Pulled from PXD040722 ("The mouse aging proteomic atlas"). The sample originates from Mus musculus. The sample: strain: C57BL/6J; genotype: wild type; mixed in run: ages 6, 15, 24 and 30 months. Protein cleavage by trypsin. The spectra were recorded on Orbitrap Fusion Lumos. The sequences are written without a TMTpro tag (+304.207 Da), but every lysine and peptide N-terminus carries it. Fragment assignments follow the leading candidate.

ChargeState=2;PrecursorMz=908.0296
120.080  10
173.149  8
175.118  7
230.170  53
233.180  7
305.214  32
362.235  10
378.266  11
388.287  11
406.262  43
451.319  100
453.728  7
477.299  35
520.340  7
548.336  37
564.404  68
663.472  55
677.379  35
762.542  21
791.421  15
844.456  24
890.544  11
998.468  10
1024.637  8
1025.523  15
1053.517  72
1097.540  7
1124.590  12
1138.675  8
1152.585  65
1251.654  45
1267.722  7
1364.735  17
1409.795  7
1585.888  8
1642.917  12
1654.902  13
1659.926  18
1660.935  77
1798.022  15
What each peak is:
451.319  y1
564.404  y2
663.472  y3
762.542  y4
1024.637  y6
1138.675  y7
1267.722  y8
1409.795  y10
406.262  b1
477.299  b2
548.336  b3
677.379  b4
791.421  b5
1053.517  b7
1152.585  b8
1251.654  b9
1364.735  b10
378.266  a1
520.340  a3
1025.523  a7
1124.590  a8
120.080  immonium F
305.214  cleaved tag
Likeliest peptide: TAAENDFVVLK
Assignment confidence: 99%
Molecular formula: C70[13C]14H137N15[15N]4O24
Calculated mass: 1814.0435 Da
Bonds covered: 9 of 10
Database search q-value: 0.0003
Protein: Keratin, type II cytoskeletal 4 (Krt4, P07744)
Residues: 244-254
Organism: Mus musculus
Precursor neutral mass: 1814.045 Da